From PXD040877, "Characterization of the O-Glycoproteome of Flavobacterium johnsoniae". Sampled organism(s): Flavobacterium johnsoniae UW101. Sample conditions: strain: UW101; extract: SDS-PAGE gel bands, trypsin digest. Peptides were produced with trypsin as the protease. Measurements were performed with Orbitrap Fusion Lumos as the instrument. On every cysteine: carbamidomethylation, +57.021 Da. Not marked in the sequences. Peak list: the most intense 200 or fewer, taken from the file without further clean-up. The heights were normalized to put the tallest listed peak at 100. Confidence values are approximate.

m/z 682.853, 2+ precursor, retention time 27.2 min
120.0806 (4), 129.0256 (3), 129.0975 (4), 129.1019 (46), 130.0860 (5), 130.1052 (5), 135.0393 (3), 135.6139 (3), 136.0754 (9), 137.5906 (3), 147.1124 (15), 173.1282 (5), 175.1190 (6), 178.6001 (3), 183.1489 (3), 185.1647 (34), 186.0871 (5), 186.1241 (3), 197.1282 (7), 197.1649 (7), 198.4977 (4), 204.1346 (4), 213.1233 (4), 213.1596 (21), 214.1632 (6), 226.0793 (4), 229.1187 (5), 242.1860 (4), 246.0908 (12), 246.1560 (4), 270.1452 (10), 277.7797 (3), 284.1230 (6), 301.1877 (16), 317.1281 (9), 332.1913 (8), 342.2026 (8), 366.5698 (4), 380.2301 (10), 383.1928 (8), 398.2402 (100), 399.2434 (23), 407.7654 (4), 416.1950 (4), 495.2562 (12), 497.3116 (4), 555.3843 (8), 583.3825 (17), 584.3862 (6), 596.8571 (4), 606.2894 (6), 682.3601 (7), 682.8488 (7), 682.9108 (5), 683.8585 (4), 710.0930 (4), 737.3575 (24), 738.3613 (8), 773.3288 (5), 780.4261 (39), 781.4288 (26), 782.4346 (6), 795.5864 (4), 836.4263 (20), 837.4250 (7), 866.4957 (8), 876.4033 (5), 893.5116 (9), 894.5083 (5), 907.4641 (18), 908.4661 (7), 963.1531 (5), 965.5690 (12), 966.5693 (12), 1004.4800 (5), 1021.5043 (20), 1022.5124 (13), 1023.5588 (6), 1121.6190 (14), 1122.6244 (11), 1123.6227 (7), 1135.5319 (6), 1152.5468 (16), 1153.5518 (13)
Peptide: LVMNAVNQYGQK
Probability: 98%
PTMs: none
Formula: C59H97N17O18S
Calculated mass: 1363.6918 Da
Bond coverage: 8 of 11
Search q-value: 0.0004
Protein match: Candidate dextranase Glycoside hydrolase family 66 (Fjoh_4431, A5FBI2)
Location: 331-342
Taxon: Flavobacterium johnsoniae
Neutral mass: 1363.691 Da
Order not fixed by the main ion series: L1-V2, N7-Q8, G10-Q11
Peak labels: 129.1019 y1-18, 130.0860 y1-17, 130.1052 y1-18 13C, 136.0754 imm. Y, 147.1124 y1, 185.1647 a2, 213.1596 b2, 214.1632 b2 13C, 317.1281 internal MNA, 332.1913 y3, 416.1950 internal VMNA, 495.2562 y4, 606.2894 y5-17, 682.8488 precursor^2+, 737.3575 y6, 738.3613 y6 13C, 836.4263 y7, 837.4250 y7 13C, 907.4641 y8, 908.4661 y8 13C, 1004.4800 y9-17, 1021.5043 y9, 1022.5124 y9 13C, 1152.5468 y10, 1153.5518 y10 13C